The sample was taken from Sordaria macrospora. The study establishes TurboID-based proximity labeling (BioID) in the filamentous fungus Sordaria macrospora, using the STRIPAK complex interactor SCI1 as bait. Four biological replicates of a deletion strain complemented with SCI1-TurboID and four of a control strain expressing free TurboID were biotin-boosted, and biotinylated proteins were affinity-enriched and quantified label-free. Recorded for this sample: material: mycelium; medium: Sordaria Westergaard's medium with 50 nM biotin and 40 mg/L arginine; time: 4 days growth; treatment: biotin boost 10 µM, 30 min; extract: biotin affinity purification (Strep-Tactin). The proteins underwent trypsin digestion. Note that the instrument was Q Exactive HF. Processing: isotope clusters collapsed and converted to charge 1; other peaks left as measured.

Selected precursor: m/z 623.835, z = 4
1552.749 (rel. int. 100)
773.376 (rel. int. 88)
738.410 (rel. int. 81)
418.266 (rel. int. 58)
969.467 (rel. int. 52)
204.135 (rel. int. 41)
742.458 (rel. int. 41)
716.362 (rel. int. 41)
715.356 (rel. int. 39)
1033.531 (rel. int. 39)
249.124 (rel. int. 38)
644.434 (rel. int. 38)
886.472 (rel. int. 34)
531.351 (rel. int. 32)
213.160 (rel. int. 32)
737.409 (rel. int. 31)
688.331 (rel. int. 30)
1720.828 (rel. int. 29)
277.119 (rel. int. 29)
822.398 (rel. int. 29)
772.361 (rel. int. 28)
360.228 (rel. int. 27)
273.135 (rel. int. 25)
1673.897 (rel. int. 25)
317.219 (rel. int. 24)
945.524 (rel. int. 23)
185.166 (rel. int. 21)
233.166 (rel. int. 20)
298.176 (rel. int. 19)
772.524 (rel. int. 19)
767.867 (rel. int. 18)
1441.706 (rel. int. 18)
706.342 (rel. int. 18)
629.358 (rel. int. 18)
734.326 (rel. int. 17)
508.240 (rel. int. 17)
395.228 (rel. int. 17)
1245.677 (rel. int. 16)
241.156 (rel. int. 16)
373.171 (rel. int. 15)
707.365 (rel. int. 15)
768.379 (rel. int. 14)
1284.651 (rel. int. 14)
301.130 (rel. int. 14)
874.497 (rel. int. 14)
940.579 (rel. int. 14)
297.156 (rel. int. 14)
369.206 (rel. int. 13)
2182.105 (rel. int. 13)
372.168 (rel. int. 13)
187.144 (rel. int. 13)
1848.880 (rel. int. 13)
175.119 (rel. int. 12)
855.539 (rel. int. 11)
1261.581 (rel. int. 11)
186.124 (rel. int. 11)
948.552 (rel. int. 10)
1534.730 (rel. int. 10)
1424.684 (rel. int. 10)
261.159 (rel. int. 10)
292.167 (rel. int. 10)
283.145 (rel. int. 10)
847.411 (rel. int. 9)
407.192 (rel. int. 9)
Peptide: YKDTPTLGFTHYQPAQLITIGK 99%
Mods: none
Formula: C116H178N28O33
Theoretical neutral mass: 2491.3111 Da
Matched intensity: 33%
Backbone bonds with an ion: 13 of 21
Fragment ions:
186.124 y2-H2O+
204.135 y2+
292.167 b2+
297.156 int QPA
317.219 y3+
407.192 b3+
418.266 y4+
508.240 b4+
531.351 y5+
644.434 y6+
688.331 b6-H2O+
706.342 b6+
767.867 b13-H2O++
940.579 y9+
1424.684 b12+
1534.730 b13-H2O+
1552.749 b13+
1673.897 y15+
1720.828 b15+
1848.880 b16+